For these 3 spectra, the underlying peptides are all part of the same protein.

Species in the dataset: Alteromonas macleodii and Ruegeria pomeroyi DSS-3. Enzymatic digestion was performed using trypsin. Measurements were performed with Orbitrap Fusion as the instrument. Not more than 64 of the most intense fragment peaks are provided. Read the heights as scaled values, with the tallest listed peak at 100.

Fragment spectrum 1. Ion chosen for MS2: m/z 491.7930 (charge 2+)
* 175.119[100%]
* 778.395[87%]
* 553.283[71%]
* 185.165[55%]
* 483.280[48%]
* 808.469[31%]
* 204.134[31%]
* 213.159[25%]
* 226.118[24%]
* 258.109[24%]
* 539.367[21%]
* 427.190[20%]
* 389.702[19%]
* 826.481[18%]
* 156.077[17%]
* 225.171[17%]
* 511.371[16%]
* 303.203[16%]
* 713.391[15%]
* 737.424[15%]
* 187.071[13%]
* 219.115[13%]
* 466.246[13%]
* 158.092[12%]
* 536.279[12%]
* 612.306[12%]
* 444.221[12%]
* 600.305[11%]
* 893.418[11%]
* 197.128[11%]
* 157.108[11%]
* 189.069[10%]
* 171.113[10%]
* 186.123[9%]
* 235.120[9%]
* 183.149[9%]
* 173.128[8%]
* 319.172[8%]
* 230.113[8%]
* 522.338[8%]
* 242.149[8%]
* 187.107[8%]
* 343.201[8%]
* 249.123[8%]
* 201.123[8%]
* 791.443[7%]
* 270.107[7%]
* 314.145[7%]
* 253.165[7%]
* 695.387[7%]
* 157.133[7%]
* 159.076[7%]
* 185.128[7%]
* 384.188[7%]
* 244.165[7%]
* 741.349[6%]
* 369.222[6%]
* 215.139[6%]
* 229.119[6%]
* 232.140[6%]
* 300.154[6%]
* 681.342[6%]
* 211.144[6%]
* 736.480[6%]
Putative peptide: RLIGVPGDR
Confidence: 99%
Fragment matches: y1 175.119, y4 444.221, y6 600.305, y7 713.391, y8 826.481, b5 539.367, b8 808.469, y1-H2O 157.108, y1-NH3 158.092, y4-NH3 427.190, y7-H2O 695.387, b2-NH3 253.165, b5-NH3 522.338, b8-NH3 791.443, a5 511.371, parent-NH3 2+ 483.280, int(PGD) 270.107

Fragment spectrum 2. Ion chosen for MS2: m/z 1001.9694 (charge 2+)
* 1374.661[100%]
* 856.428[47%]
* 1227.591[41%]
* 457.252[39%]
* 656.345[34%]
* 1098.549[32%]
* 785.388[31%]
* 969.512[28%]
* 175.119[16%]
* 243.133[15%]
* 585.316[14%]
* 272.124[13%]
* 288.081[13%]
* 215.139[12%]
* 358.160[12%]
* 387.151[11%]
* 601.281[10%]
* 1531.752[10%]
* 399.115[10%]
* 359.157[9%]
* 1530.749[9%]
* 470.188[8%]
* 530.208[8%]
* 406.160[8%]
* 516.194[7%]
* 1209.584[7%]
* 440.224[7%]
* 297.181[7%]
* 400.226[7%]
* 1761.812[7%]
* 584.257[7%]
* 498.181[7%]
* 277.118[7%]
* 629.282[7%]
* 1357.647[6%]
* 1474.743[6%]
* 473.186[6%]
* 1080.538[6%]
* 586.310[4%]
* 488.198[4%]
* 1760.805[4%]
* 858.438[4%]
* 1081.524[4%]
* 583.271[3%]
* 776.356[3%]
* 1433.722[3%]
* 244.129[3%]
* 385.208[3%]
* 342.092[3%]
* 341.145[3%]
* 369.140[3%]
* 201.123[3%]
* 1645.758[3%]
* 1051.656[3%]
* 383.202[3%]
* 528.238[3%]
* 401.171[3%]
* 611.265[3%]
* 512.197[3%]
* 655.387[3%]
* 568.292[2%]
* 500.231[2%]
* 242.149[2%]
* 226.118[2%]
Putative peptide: LEDDGVFEELAEAQGPQR
Confidence: 99%
Fragment matches: y1 175.119, y3 400.226, y4 457.252, y5 585.316, y6 656.345, y7 785.388, y8 856.428, y9 969.512, y10 1098.549, y11 1227.591, y12 1374.661, y14 1530.749, y15 1645.758, y16 1760.805, b2 243.133, b3 358.160, b4 473.186, b5 530.208, b6 629.282, y3-NH3 383.202, y4-NH3 440.224, y10-H2O 1080.538, y10-NH3 1081.524, y11-H2O 1209.584, y12-NH3 1357.647, b5-H2O 512.197, b6-H2O 611.265, a2 215.139, a6 601.281, int(PQ) 226.118, int(DGV) 272.124, int(FE) 277.118, int(DDG) 288.081, int(LAEA) 385.208, int(DDGV) 387.151, int(FEE) 406.160, y14 isotope 1531.752, y16 isotope 1761.812

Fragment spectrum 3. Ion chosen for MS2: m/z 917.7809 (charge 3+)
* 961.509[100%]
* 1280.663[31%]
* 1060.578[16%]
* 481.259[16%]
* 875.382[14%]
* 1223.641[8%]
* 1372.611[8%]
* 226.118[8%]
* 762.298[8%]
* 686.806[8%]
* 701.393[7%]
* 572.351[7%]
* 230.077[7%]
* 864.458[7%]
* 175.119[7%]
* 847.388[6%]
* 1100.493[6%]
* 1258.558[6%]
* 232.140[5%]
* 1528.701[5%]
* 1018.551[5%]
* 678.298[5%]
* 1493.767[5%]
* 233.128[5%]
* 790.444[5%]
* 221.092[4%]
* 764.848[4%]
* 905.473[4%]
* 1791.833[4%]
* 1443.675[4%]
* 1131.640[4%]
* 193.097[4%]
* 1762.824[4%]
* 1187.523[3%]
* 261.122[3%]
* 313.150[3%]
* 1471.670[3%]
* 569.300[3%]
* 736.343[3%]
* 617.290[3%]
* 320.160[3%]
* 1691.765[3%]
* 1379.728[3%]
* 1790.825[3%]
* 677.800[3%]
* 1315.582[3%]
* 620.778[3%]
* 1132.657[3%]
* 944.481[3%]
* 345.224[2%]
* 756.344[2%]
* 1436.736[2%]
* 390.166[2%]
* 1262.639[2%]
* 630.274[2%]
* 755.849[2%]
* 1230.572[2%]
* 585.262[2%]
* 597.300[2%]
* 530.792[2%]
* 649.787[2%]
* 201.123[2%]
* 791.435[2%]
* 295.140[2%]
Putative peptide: DNSSDSRLPQSAGGVGYVPYENLIGR
Confidence: 99%
Fragment matches: y1 175.119, y2 232.140, y3 345.224, y5 572.351, y6 701.393, y7 864.458, y8 961.509, y8 2+ 481.259, y9 1060.578, y9 2+ 530.792, y10 1223.641, y11 1280.663, y12 1379.728, y13 1436.736, y14 1493.767, b2 230.077, b7 762.298, b8 875.382, b10 1100.493, b11 1187.523, b12 1258.558, b13 1315.582, b14 1372.611, b14 2+ 686.806, b15 1471.670, b15 2+ 736.343, b16 1528.701, b16 2+ 764.848, b17 1691.765, b18 1790.825, y8-NH3 944.481, y11-H2O 1262.639, b11-H2O 2+ 585.262, b12-H2O 2+ 620.778, b13-NH3 2+ 649.787, b14-H2O 2+ 677.800, b14-NH3 2+ 678.298, b16-H2O 2+ 755.849, b16-NH3 2+ 756.344, a8 847.388, a12 1230.572, a15 1443.675, a18 1762.824, int(GY-CO) 193.097, int(GY) 221.092, int(PQ) 226.118, int(PY-CO) 233.128, int(PY) 261.122, int(PQS-H2O) 295.140, int(PQS) 313.150, int(VGY) 320.160, int(PYE) 390.166, int(PYENL) 617.290, b18 isotope 1791.833

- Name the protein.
  Signal peptidase I (lepB, Q5LNK4, Ruegeria pomeroyi).

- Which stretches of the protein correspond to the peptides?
  RLIGVPGDR (121-129), LEDDGVFEELAEAQGPQR (146-163), DNSSDSRLPQSAGGVGYVPYENLIGR (225-250).

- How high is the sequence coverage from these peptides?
  53 of its 279 residues (19%).